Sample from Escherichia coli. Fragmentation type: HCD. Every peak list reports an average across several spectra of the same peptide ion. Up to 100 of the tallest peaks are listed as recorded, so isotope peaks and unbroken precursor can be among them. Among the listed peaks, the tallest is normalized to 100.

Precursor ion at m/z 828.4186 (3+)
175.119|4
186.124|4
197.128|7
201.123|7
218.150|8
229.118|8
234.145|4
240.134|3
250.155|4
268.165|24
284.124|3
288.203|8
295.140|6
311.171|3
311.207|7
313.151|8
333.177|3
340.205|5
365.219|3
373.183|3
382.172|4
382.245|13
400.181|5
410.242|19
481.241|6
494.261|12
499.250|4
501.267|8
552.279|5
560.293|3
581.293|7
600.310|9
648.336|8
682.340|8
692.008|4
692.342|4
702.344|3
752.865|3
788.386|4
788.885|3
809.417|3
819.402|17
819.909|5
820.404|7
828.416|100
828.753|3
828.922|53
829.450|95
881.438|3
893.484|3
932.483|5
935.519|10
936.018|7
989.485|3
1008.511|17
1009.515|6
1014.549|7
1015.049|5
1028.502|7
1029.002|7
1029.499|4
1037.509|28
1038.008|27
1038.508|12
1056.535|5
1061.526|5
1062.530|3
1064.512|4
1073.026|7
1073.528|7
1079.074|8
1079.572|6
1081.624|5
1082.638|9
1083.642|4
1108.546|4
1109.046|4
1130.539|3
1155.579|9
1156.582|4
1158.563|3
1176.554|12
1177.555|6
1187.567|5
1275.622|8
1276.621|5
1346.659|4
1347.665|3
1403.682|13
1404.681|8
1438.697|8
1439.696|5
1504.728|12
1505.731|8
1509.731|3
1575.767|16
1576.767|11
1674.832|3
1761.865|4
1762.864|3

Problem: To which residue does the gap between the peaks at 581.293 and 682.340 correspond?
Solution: Gap 101.047: threonine (T), residue mass 101.048.

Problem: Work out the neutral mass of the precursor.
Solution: Computed: 2482.234 Da. Method: (m/z − 1.00728) × 3.

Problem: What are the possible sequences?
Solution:
1) APVAAPSQSVATGAVN(deam)EIHTSPYSK, 0.99

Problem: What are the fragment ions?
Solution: y2+ +SK at 234.15, y4+ +PY at 494.26, y5+ +S at 581.29, y6+ +T at 682.34, y7+ +H at 819.40, y8+ +I at 932.48, y9+ +E at 1061.53, y10+ +N(deam) at 1176.55, y11+ +V at 1275.62, y12+ +A at 1346.66, y13+ +G at 1403.68, y13++ at 702.34, y14+ +T at 1504.73, y14++ at 752.87, y15+ +A at 1575.77, y15++ at 788.39, y16+ +V at 1674.83, y17+ +S at 1761.87, y17++ at 881.44, y20++ +PSQ at 1037.51, y21++ +A at 1073.03, y22++ +A at 1108.55, b3+ +APV at 268.17, b5+ +AA at 410.24, b9+ at 809.42, y20-H2O++ at 1028.50, y21-NH3++ at 1064.51, b3-H2O+ at 250.16, a5+ at 382.25, prec+++ at 828.42, PV internal at 197.13, AAP internal at 240.13, PSQ-H2O internal at 295.14, PSQ internal at 313.15, PSQS internal at 400.18, EIHT internal at 481.24, PSQSV internal at 499.25, y15++ isotope at 788.89, y7+ isotope at 820.40, prec+++ isotope at 828.75, y20-H2O++ isotope at 1029.00, y20-H2O++ 2nd isotope at 1029.50, y20++ isotope at 1038.01, y20++ 2nd isotope at 1038.51, y9+ isotope at 1062.53, y21++ isotope at 1073.53, y22++ isotope at 1109.05, y10+ isotope at 1177.56, y11+ isotope at 1276.62, y12+ isotope at 1347.67, y13+ isotope at 1404.68, y14+ isotope at 1505.73, y15+ isotope at 1576.77, y17+ isotope at 1762.86

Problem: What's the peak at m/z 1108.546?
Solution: It is y22++ at m/z 1108.546: the last 22 residues (AAPSQSVATGAVNEIHTSPYSK), charge 2+.

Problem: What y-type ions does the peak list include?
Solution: y2, y4, y5, y6, y7, y8, y9, y10, y11, y12, y13, y14, y15, y16, y17, y20, y21 and y22.

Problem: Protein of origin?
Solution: Sulfite reductase [NADPH] flavoprotein alpha-component (cysJ, P38038), residues 209 to 233.